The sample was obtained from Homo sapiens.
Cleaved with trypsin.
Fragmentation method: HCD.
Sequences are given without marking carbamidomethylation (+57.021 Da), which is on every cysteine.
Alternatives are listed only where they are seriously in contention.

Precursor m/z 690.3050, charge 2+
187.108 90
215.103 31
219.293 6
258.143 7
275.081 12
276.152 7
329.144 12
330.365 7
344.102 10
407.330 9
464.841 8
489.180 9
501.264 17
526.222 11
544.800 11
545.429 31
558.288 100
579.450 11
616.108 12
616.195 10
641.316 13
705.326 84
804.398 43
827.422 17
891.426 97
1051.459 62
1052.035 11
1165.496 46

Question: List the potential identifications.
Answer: DVNCSVM[+15.9949]GPQEK, probability 0.99

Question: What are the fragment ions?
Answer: {"a2": 187.108, "b2": 215.103, "y2-18": 258.143, "int NC": 275.081, "y2": 276.152, "b3": 329.144, "b4": 489.180, "y4": 501.264, "y9^2": 526.222, "y5": 558.288, "y6": 705.326, "y7": 804.398, "y8-64": 827.422, "y8": 891.426, "y9": 1051.459, "y10": 1165.496}

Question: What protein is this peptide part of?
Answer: Dipeptidyl peptidase 1 (CTSC, P53634), residues 51 to 62.

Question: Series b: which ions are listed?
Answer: b2, b3 and b4.

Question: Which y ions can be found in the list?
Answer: y2, y4, y5, y6, y7, y8, y9 and y10.